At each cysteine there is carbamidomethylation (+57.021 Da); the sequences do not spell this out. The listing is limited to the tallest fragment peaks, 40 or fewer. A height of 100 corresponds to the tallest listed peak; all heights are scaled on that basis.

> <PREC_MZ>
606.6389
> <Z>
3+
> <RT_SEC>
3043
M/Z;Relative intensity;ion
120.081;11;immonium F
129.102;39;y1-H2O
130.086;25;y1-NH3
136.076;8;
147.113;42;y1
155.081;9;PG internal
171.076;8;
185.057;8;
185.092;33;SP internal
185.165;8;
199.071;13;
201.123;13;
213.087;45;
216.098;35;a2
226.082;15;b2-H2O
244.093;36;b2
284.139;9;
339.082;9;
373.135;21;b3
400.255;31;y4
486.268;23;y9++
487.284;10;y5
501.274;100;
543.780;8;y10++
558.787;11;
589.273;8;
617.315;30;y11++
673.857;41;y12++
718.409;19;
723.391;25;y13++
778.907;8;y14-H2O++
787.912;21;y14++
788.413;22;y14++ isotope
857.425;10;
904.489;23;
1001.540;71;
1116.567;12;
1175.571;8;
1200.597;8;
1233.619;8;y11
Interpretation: NEEVLFDDRNVSPGVK
Assignment confidence: 0.99
Could also be: none close
Mods: none | Calculated mass: 1816.8955 Da | Backbone bonds with an ion: 9 of 15 | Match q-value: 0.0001 | Organism: Fervidobacterium pennivorans

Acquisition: organism=Fervidobacterium pennivorans DSM 9078. Sample details: strain: DSM 9078; genome: CP003260. The proteins underwent trypsin digestion. Spectra from Orbitrap Exploris 480.